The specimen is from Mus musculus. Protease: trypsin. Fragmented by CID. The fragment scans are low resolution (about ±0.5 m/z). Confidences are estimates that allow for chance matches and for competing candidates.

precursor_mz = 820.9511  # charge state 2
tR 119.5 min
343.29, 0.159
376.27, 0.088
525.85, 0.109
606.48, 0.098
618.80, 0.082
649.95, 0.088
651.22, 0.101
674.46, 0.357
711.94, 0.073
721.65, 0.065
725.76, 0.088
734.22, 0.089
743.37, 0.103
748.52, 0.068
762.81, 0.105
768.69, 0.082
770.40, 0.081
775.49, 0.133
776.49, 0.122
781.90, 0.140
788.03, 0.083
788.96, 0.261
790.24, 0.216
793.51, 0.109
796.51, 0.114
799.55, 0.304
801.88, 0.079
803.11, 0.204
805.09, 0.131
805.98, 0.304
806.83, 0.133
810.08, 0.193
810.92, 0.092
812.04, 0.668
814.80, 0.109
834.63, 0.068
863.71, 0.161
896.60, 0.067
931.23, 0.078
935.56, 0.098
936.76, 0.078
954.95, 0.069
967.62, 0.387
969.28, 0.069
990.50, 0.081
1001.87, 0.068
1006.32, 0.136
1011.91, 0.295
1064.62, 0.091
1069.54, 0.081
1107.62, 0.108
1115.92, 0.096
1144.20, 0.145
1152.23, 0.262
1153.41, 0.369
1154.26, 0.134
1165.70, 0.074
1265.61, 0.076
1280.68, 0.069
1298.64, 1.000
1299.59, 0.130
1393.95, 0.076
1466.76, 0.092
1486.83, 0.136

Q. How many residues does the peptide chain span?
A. 12 residues.

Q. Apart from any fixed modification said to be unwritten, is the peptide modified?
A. Yes, report a TMT 6/10/11-plex tag on the N-terminus.

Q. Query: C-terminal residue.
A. It is arginine (R).

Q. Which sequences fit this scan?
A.
1. [+229.1629]-LPHQFDTLVGER: 99%

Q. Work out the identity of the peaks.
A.
y6 674.46
y9 1064.62
y11 1298.64
y11^2 649.95
b1 343.29
b6 967.62
b11 1466.76
b5-18 834.63
precursor-18^2 812.04
y11 M+1 1299.59

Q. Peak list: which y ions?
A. y6, y9 and y11.

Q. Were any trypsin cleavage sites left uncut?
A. Count: 0.